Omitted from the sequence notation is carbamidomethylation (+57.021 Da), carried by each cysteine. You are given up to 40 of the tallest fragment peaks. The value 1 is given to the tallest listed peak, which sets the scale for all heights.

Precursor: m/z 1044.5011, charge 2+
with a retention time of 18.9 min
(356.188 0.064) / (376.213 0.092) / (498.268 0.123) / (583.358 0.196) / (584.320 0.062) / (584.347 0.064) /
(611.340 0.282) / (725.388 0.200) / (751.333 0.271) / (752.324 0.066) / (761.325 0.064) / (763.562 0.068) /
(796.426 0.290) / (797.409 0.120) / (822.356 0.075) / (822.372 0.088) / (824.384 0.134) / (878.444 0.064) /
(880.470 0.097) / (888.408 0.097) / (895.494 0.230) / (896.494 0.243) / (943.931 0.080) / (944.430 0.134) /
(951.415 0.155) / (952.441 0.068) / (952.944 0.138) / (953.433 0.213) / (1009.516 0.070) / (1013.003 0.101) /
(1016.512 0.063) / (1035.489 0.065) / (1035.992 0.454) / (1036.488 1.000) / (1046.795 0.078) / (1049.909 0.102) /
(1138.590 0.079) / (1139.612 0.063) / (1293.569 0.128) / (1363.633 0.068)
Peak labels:
y3: 376.213
y6: 751.333
y7: 822.372
y8: 951.415
y12: 1363.633
y15^2: 824.384
y16^2: 888.408
y17^2: 952.441
b5: 498.268
b6: 611.340
b7: 725.388
b8: 796.426
b9: 895.494
y17-NH3^2: 943.931
precursor-H2O^2: 1035.489
precursor-NH3^2: 1035.992
GINA internal: 356.188
b9 M+1: 896.494
y17-NH3^2 M+1: 944.430
y17^2 M+1: 952.944
precursor-NH3^2 M+1: 1036.488
Rank 1: AIQQGINAVNQEAM[Oxidation]NNTQK
How sure: 0.99
Formula: C84H142N28O32S
Calculated monoisotopic mass: 2087.0066 Da
Precursor error: -9.1 ppm
Share of listed intensity explained: 71%
Cleavages seen: 12 of 18
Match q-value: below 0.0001
Observed mass: 2086.988 Da

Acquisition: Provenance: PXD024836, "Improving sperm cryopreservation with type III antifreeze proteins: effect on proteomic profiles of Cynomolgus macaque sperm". Recorded for this sample: organism: Macaca fascicularis; material: sperm. Peptides were produced with trypsin as the protease. Measurements were performed with timsTOF Pro as the instrument.